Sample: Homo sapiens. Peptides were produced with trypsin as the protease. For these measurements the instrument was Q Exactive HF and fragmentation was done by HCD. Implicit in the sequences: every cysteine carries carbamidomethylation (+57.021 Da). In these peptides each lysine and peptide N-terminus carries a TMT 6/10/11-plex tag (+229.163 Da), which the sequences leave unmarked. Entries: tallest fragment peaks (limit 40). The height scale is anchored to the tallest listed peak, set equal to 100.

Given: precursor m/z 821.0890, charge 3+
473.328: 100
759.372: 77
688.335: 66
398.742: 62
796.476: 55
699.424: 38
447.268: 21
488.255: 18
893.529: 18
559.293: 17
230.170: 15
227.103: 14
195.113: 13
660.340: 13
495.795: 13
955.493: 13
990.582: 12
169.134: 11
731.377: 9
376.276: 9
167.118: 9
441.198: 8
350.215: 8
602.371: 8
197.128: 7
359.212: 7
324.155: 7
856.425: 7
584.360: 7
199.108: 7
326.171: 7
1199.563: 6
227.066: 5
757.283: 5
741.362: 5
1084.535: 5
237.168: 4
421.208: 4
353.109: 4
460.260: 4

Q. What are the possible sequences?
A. EEAEAPVEDGSQPPPPEPK
Estimated probability: 0.99

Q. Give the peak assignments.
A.
376.276 y(1)
473.328 y(2)
237.168 y(2)^2+
602.371 y(3)
699.424 y(4)
350.215 y(4)^2+
796.476 y(5)
398.742 y(5)^2+
893.529 y(6)
447.268 y(6)^2+
990.582 y(7)
495.795 y(7)^2+
359.212 b(1)
488.255 b(2)
559.293 b(3)
688.335 b(4)
759.372 b(5)
856.425 b(6)
955.493 b(7)
1084.535 b(8)
1199.563 b(9)
584.360 y(3)-H2O
741.362 b(5)-H2O
460.260 a(2)
660.340 a(4)
731.377 a(5)
167.118 internal PP-CO
169.134 internal PV-CO
195.113 internal PP
197.128 internal PV
199.108 internal PE-CO
227.103 internal PE
324.155 internal PPE
326.171 internal PVE
421.208 internal PPPE
441.198 internal PVED
230.170 whole tag

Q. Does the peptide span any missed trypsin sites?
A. No, none.